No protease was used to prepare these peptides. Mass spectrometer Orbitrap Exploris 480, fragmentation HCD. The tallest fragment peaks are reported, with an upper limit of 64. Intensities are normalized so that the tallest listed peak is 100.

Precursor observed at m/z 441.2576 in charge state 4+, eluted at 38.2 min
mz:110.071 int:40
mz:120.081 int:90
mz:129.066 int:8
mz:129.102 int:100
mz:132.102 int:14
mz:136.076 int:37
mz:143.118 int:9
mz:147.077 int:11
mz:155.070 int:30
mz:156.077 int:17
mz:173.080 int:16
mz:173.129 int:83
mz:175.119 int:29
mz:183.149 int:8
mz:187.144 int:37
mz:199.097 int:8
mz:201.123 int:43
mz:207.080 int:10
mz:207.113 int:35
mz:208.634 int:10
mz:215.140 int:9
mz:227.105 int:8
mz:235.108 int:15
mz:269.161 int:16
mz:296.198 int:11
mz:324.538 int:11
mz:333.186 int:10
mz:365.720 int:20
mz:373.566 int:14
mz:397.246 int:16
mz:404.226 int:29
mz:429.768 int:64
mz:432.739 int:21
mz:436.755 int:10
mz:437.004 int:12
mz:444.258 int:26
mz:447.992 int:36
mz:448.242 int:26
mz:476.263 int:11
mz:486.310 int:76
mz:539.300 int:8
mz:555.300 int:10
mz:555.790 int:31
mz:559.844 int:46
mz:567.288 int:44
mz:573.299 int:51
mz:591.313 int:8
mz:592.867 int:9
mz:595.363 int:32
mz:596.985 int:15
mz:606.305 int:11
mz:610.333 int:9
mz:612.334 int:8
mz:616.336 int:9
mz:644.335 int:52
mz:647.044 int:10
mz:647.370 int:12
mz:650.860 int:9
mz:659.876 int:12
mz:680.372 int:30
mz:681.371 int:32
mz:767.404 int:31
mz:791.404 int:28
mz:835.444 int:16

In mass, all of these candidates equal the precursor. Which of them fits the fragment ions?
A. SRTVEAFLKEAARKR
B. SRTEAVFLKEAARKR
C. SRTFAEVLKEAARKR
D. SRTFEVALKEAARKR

A, i.e. SRTVEAFLKEAARKR.

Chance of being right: 99%
Matched peaks: 120.081 -> immonium F, 486.310 -> y8 2+, 429.768 -> y7 2+, 644.335 -> b6, 573.299 -> b5, 559.844 -> y9 2+, 595.363 -> y10 2+, 175.119 -> y1, 791.404 -> b7, 444.258 -> b4, 365.720 -> y6 2+, 397.246 -> y10 3+, 373.566 -> y9 3+, 437.004 -> p-NH3 4+, 436.755 -> p-H2O 4+